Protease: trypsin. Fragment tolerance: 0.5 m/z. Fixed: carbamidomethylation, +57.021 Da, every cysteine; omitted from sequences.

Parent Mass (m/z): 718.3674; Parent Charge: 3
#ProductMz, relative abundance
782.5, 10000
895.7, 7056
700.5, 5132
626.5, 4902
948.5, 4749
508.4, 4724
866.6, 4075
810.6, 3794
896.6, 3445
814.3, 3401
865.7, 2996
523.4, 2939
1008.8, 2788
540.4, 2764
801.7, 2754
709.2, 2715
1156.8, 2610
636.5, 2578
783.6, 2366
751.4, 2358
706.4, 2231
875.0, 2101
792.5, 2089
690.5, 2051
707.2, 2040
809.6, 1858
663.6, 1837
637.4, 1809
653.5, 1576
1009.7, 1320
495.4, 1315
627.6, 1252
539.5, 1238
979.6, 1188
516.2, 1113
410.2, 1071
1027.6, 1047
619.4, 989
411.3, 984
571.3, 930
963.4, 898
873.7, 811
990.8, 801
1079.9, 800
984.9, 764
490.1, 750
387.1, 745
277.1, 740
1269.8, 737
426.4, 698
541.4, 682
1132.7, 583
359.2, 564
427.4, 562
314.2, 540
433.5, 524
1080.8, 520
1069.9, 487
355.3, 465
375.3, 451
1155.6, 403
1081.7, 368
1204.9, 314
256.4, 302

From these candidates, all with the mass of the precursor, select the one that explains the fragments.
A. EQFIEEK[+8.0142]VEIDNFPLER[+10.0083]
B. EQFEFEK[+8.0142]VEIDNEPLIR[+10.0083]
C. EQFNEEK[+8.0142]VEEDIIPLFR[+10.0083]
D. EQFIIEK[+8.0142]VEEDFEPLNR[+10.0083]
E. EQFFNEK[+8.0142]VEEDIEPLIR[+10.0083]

Answer: B
Ion types: b and y; matched: 7 for A, 13 for B, 4 for C, 5 for D and 11 for E.

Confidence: 99%
Peak assignments: 387.1 [b3-H2O+], 508.4 [y4+], 516.2 [b4-H2O+], 523.4 [b8++], 619.4 [y5-H2O+], 751.4 [y6+], 792.5 [b6-H2O+], 801.7 [y13-H2O++], 810.6 [y13++ or b6+], 866.6 [y7+], 875.0 [y14++], 948.5 [y15++], 979.6 [y8+], 984.9 [b16++], 1027.6 [b8-H2O+]